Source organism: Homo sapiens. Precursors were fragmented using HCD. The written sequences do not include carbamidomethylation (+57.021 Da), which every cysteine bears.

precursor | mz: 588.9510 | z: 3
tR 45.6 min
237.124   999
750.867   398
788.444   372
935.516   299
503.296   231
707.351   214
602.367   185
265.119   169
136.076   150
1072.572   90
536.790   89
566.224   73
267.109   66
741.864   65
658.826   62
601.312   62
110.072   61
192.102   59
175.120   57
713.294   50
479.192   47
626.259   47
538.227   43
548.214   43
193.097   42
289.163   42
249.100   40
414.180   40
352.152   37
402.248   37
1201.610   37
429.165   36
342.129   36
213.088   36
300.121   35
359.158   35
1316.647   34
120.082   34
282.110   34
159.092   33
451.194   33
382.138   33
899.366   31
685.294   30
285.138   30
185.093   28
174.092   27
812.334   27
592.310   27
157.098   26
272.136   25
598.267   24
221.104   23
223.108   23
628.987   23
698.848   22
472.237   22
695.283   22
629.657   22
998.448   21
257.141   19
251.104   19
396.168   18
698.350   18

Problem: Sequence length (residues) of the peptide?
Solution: 14 amino acid residues.

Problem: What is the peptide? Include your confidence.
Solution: TYSPDEHFWVTLNR
Estimated confidence: 0.99

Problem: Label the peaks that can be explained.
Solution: [(110.072, "imm(H)"), (120.082, "imm(F)"), (136.076, "imm(Y)"), (157.098, "internal-SP-CO"), (159.092, "imm(W)"), (175.120, "y1"), (185.093, "internal-SP"), (213.088, "internal-PD"), (223.108, "internal-YS-CO"), (237.124, "a2"), (249.100, "internal-EH-H2O"), (251.104, "internal-YS"), (257.141, "internal-HF-CO"), (265.119, "b2"), (267.109, "internal-EH"), (272.136, "y2-NH3"), (282.110, "internal-SPD-H2O"), (285.138, "internal-HF"), (289.163, "y2"), (300.121, "internal-SPD"), (342.129, "internal-PDE"), (352.152, "b3"), (382.138, "internal-DEH"), (396.168, "internal-EHF-H2O"), (402.248, "y3"), (414.180, "internal-EHF"), (429.165, "internal-SPDE"), (479.192, "internal-PDEH"), (503.296, "y4"), (536.790, "y8 2+"), (592.310, "y9-H2O 2+"), (601.312, "y9 2+"), (602.367, "y5"), (626.259, "internal-PDEHF"), (658.826, "y10 2+"), (698.350, "y11-H2O 2+"), (698.848, "y11-H2O 2+ iso1"), (707.351, "y11 2+"), (741.864, "y12-H2O 2+"), (750.867, "y12 2+"), (788.444, "y6"), (812.334, "internal-PDEHFW"), (935.516, "y7"), (1072.572, "y8"), (1201.610, "y9"), (1316.647, "y10")]

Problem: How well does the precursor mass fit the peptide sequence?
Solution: The deviation from the calculated m/z of 588.9495 is +2.5 ppm.

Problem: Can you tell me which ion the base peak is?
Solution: Ion a2 is the peak at m/z 237.124: the first 2 residues (TY), charge 1+, minus CO.

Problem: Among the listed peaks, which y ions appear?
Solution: y1, y2, y3, y4, y5, y6, y7, y8, y9, y10, y11 and y12.

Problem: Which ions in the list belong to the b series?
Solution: b2 and b3.